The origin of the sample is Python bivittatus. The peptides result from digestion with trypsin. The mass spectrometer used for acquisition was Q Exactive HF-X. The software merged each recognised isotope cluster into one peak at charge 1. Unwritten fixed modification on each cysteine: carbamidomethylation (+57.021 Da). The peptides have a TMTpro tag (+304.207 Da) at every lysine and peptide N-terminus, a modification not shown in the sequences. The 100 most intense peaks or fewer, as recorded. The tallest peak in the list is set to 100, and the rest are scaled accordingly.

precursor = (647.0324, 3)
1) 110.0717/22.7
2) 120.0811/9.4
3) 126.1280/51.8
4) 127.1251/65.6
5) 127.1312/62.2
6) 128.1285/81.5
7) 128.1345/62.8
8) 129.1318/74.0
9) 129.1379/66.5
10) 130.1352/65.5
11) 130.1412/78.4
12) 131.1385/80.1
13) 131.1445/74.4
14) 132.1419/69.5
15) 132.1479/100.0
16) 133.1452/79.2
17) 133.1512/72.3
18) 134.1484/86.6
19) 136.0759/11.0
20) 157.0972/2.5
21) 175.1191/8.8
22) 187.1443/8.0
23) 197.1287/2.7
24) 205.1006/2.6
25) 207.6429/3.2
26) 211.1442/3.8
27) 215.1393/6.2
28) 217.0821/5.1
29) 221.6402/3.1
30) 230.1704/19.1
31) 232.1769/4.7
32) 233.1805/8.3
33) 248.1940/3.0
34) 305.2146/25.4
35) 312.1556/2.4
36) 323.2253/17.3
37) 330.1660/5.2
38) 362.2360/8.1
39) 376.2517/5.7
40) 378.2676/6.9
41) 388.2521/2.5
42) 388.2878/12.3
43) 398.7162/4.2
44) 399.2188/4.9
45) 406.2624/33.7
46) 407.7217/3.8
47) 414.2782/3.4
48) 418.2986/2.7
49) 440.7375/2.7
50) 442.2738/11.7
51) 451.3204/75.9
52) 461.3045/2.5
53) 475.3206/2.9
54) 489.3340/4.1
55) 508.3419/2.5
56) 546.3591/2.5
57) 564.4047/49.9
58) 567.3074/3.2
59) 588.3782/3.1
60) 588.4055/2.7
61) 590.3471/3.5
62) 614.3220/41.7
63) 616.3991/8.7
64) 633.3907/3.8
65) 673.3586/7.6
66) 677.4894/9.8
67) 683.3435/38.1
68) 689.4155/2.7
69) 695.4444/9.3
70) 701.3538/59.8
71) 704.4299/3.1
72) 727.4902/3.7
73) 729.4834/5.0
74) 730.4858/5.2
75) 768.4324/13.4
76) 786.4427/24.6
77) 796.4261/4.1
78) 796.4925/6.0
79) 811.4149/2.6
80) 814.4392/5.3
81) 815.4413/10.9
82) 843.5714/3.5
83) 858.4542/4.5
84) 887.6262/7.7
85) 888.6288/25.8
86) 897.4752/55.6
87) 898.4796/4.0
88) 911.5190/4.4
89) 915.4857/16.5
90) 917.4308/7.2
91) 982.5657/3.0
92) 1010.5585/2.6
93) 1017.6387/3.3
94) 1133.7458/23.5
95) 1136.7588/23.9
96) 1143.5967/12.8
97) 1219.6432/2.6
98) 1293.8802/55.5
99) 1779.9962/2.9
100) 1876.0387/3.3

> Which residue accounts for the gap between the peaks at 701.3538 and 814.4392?
They sit 113.0854 apart, and that matches leucine or isoleucine (L/I) (residue mass 113.0841).

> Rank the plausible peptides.
HGDSITLDTMLK (prob. 0.99)

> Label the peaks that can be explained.
110.0717 (imm. H), 126.1280 (reporter), 127.1251 (reporter), 127.1312 (reporter), 128.1285 (reporter), 128.1345 (reporter), 129.1318 (reporter), 129.1379 (reporter), 130.1352 (reporter), 130.1412 (reporter), 131.1385 (reporter), 131.1445 (reporter), 132.1419 (reporter), 132.1479 (reporter), 133.1452 (reporter), 133.1512 (reporter), 134.1484 (reporter), 187.1443 (IT-CO internal), 197.1287 (IT-H2O internal), 215.1393 (IT internal), 217.0821 (DT internal), 221.6402 (b1++), 305.2146 (whole tag), 312.1556 (TLD-H2O internal), 330.1660 (TLD internal), 398.7162 (b5-H2O++), 407.7217 (b5++), 414.2782 (a1), 442.2738 (b1), 451.3204 (y1), 564.4047 (y2), 614.3220 (b3), 673.3586 (a4), 683.3435 (b4-H2O), 695.4444 (y3), 701.3538 (b4), 786.4427 (a5), 796.4261 (b5-H2O), 796.4925 (y4), 814.4392 (b5), 897.4752 (b6-H2O), 898.4796 (b6-H2O M+1), 911.5190 (y5), 915.4857 (b6), 1010.5585 (b7-H2O), 1143.5967 (b8)

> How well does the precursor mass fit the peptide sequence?
The error is +0.6 ppm relative to the theoretical m/z of 647.0320.

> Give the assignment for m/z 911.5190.
m/z 911.5190 = y5; the last 5 residues (DTMLK), charge 1+.

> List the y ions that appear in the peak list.
y1, y2, y3, y4 and y5.

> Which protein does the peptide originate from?
Aminopeptidase (NPEPPS, A0A9F2KV83), residues 710 to 721.